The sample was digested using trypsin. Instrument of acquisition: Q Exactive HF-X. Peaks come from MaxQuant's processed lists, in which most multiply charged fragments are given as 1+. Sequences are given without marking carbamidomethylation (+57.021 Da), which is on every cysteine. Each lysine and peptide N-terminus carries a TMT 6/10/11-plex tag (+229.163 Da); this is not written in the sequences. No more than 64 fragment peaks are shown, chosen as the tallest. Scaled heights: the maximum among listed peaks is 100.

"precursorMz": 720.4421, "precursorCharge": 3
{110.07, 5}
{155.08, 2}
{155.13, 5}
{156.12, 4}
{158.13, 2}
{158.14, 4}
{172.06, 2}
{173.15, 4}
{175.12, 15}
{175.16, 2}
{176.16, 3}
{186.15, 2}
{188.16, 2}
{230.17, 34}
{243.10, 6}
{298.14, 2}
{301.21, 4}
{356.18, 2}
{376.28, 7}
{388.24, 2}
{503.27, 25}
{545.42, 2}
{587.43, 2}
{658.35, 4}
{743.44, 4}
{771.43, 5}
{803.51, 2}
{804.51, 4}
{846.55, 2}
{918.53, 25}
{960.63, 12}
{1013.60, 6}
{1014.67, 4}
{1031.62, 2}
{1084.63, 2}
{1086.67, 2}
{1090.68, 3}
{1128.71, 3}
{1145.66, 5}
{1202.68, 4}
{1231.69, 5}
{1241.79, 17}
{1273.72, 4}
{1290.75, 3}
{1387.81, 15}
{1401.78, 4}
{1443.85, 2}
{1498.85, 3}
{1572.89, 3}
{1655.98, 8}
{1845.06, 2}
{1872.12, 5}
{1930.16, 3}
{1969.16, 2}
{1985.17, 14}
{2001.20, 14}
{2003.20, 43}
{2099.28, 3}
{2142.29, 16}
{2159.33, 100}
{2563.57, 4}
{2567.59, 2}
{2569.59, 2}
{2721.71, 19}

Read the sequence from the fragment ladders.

The precursor has m/z 720.4421 and charge 3+, which gives a neutral mass of 2158.304 Da.

From the C-terminus, the y series, with water plus one proton (19.018) as its origin:
y1 175.12: +156.10 = R
y? 1014.67: +839.55 = a gap (residues unknown)
y? 1128.71: +114.04 = N
y? 1241.79: +113.08 = L/I
y? 1443.85: +202.06 = a gap consistent with A + M, or D + S
y? 1572.89: +129.04 = E
MH+ minus the last y ion: 586.42 = K(+229.16) with the terminal +229.16

Stepping through the b ions from the N-terminus, beginning from a proton (1.007):
b1 587.43: +586.42 = K(+229.16) with the terminal +229.16
b3 803.51: +216.08 = a gap consistent with D + T, or E + S
b4 918.53: +115.02 = D
b5 1031.62: +113.09 = L/I
b6 1145.66: +114.04 = N
b7 1202.68: +57.02 = G
b8 1273.72: +71.04 = A
b9 1401.78: +128.06 = Q
b11 1872.12: +470.34 = a gap consistent with K(+229.16) + L/I
Mass difference, last b ion to MH+ minus H2O: 269.18 = a gap consistent with L/I + R

b 803.51 plus y 1443.85 differs from the neutral mass plus two protons by 87.04 = S
b 1872.12 plus y 175.12 differs from the neutral mass plus two protons by 113.08 = L/I

Combined: KESDLNGAQ(470.34 Da)LR. These steps give only the mass of each gap. Leu and Ile weigh the same, so both are written L.

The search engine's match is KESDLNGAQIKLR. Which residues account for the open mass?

470.34 Da is IK(tmt), whose residues add up to 470.342.
The whole peptide comes to 2158.304 Da, against 2158.304 measured.

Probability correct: 99%
Marked peaks:
y1: 175.12
intact tag: 230.17
b1: 587.43
b3: 803.51
b4: 918.53
b5-H2O: 1013.60
y7: 1014.67
b5: 1031.62
y8: 1128.71
b6: 1145.66
b7: 1202.68
y9: 1241.79
b8: 1273.72
b9: 1401.78
y11: 1443.85
y12: 1572.89
b11: 1872.12
prec: 2159.33